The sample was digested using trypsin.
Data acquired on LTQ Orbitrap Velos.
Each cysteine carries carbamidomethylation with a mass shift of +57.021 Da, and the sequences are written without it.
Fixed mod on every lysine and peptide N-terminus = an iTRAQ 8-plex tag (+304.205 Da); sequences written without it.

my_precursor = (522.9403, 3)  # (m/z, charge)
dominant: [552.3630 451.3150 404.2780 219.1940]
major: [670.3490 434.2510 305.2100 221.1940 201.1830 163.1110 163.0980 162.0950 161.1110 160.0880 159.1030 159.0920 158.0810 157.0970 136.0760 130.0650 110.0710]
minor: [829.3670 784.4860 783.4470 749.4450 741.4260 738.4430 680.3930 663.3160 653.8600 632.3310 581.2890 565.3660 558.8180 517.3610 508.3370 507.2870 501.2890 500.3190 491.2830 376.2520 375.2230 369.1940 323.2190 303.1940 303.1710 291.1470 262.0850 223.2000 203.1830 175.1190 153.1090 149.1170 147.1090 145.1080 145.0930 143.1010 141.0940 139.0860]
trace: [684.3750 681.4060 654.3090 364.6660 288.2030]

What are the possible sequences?
1. EM[Oxidation]M[Oxidation]TWTK (99%)

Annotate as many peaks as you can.
159.0920 Imm-W, 305.2100 tag ion, 434.2510 b1, 451.3150 y1, 552.3630 y2, 581.2890 b2, 738.4430 y3, 829.3670 b4

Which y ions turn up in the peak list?
y1, y2 and y3.